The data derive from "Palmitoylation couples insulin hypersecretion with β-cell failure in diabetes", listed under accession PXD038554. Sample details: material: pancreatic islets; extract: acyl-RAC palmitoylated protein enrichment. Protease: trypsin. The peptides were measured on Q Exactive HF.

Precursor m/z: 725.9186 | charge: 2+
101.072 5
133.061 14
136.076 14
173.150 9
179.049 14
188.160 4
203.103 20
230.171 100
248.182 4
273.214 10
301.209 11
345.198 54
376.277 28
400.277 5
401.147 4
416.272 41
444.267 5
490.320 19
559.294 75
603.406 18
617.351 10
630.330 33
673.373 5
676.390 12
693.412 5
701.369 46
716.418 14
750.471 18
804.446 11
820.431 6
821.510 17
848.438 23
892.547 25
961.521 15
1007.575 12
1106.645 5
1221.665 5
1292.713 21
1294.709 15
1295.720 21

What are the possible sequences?
[TMT6plex]-DVDAAFLNK[TMT6plex]
Confidence in the match: very strong

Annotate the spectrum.
y1 at 376.277, y2 at 490.320, y3 at 603.406, y4 at 750.471, y5 at 821.510, y6 at 892.547, y7 at 1007.575, y8 at 1106.645, b1 at 345.198, b2 at 444.267, b3 at 559.294, b4 at 630.330, b5 at 701.369, b6 at 848.438, b7 at 961.521, a2 at 416.272, a5 at 673.373, cleaved tag at 230.171

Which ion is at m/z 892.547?
Identity of m/z 892.547: y6 - the last 6 residues (AAFLNK), charge 1+.